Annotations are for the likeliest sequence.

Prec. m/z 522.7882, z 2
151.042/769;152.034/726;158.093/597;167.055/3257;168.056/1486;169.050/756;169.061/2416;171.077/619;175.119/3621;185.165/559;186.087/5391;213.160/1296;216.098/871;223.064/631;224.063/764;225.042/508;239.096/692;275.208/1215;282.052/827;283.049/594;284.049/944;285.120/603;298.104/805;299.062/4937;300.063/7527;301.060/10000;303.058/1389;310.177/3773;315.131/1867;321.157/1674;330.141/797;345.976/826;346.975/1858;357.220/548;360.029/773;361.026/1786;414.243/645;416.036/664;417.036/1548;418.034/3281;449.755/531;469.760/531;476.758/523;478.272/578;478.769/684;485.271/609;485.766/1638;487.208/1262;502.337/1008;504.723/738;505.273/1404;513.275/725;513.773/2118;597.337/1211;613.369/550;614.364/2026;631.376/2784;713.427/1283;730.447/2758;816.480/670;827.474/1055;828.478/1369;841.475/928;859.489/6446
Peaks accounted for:
a2: 158.09
b2-NH3: 169.06
b2: 186.09
y2: 275.21
b3-NH3: 298.10
b3: 315.13
y8-H2O++: 485.27
y8-NH3++: 485.77
y4: 502.34
y5-H2O: 613.37
y5: 631.38
y6: 730.45
y7-H2O: 841.48
y7: 859.49
Candidate sequences:
#1 GQEVENLKK, very strong
Modifications: none | Stretches of unproven order: G1-Q2, N6-L7

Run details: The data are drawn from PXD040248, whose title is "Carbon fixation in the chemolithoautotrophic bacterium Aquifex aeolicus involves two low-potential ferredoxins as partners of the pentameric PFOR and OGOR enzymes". The sample comes from Aquifex aeolicus. Recorded for this sample: strain: VF5; material: cells; medium: SME mineral medium with H2/CO2 and thiosulfate; time: late exponential phase; extract: soluble fraction. Cleavage enzyme: trypsin. For these measurements the instrument was Q Exactive and fragmentation was done by HCD.